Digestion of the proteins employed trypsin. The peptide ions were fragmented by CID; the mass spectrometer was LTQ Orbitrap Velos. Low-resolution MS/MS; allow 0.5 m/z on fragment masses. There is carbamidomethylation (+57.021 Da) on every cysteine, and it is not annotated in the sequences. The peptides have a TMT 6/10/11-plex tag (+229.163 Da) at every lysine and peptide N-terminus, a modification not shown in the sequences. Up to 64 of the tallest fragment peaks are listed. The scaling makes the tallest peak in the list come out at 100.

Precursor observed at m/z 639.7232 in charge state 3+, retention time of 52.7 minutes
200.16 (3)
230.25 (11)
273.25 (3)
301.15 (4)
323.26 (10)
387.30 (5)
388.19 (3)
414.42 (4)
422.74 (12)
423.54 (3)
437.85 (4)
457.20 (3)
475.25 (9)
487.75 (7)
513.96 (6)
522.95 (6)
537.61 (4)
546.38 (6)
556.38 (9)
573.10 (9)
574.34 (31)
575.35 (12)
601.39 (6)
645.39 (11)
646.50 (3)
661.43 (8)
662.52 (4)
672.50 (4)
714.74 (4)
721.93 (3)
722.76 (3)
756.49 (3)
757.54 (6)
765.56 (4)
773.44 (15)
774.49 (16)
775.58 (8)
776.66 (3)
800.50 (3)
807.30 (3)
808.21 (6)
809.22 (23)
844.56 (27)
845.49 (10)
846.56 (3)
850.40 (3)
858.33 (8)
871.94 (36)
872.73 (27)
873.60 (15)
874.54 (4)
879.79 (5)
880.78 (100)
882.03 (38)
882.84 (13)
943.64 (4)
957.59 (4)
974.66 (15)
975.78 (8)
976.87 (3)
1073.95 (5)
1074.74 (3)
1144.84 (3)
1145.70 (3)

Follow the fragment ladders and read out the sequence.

The 3+ precursor ion, m/z 639.7232, has neutral mass 1916.148 Da.

Take water plus a proton (19.018) as the start and read the y series from the C-terminus:
y? 661.43: +642.41 = an unassigned stretch
y? 774.49: +113.06 = L/I
y? 873.60: +99.11 = V
y? 974.66: +101.06 = T
y? 1144.84: +170.18 = a gap that may be A + V, or G + L/I (this step gives no order)
Between the last y ion and the whole peptide (MH+): 772.32 = a gap that may be K(+229.16) + W, after taking off the terminal +229.16 (this step gives no order)

b ladder as read from the N-terminus, with a proton (1.007) as the base:
b1 301.15: +300.14 = A with the terminal +229.16
b3 475.25: +174.10 = a mass that would fit S + S
b4 574.34: +99.09 = V
b5 645.39: +71.05 = A
b6 773.44: +128.05 = Q
b7 844.56: +71.12 = A
b8 943.64: +99.08 = V

From these steps alone: A{174.10}VAQAVTVL{642.41}. Each L may be isoleucine.

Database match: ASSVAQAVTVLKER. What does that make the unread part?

174.10 = SS (calculated 174.064)
642.41 = K[TMT6plex]ER (calculated 642.402)
Peptide mass: 1916.146 Da (calculated).

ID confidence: 99%
Annotation: y3 (661.43); y4 (774.49); y5 (873.60); y6 (974.66); y8 (1144.84); y8(2+) (573.10); y10(2+) (672.50); y11(2+) (721.93); y12(2+) (765.56); y13(2+) (809.22); b1 (301.15); b3 (475.25); b4 (574.34); b5 (645.39); b5(2+) (323.26); b6 (773.44); b7 (844.56); b7(2+) (422.74); b8 (943.64); b9(2+) (522.95); b13(2+) (871.94); y6-NH3 (957.59); b4-H2O (556.38); a1 (273.25); a4 (546.38); b4 isotope (575.35); b5 isotope (646.50); y3 isotope (662.52); y4 isotope (775.58); b7 isotope (845.49); y5 isotope (874.54); y6 isotope (975.78); y8 isotope (1145.70)